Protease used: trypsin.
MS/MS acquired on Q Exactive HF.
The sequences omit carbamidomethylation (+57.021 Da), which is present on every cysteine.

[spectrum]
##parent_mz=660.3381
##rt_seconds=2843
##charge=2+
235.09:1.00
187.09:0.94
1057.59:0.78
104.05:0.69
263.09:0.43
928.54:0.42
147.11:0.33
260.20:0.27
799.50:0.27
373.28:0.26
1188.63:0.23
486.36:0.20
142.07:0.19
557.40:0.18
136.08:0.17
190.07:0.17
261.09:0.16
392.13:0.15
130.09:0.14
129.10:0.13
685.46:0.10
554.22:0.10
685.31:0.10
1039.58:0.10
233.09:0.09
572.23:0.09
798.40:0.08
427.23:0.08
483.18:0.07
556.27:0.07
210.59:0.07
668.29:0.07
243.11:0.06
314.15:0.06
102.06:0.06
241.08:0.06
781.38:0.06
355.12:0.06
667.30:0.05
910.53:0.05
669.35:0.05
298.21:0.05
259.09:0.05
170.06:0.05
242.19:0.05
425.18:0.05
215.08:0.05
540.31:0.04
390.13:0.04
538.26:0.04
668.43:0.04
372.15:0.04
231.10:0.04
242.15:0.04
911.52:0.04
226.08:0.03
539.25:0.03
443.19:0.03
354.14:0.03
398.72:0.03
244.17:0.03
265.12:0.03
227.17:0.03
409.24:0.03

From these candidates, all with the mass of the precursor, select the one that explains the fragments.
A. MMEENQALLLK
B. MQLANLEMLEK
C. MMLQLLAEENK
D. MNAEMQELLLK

Candidate A, MMEENQALLLK. Match counts for b and y ions: 12 for A, 2 for B, 4 for C and 5 for D.

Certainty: 99%
Matched peaks: 147.11 -> y1, 260.20 -> y2, 373.28 -> y3, 486.36 -> y4, 557.40 -> y5, 685.46 -> y6, 799.50 -> y7, 928.54 -> y8, 1057.59 -> y9, 1188.63 -> y10, 263.09 -> b2, 392.13 -> b3, 129.10 -> y1-H2O, 130.09 -> y1-NH3, 242.19 -> y2-H2O, 668.43 -> y6-NH3, 910.53 -> y8-H2O, 911.52 -> y8-NH3, 1039.58 -> y9-H2O, 235.09 -> a2, 227.17 -> internal LL, 231.10 -> internal EE-CO, 233.09 -> internal ME-CO, 241.08 -> internal EE-H2O, 243.11 -> internal NQ, 259.09 -> internal EE, 261.09 -> internal ME, 298.21 -> internal ALL, 314.15 -> internal NQA, 354.14 -> internal ENQ-H2O, 372.15 -> internal ENQ, 390.13 -> internal MEE, 427.23 -> internal NQAL, 443.19 -> internal ENQA, 102.06 -> Imm-E, 104.05 -> Imm-M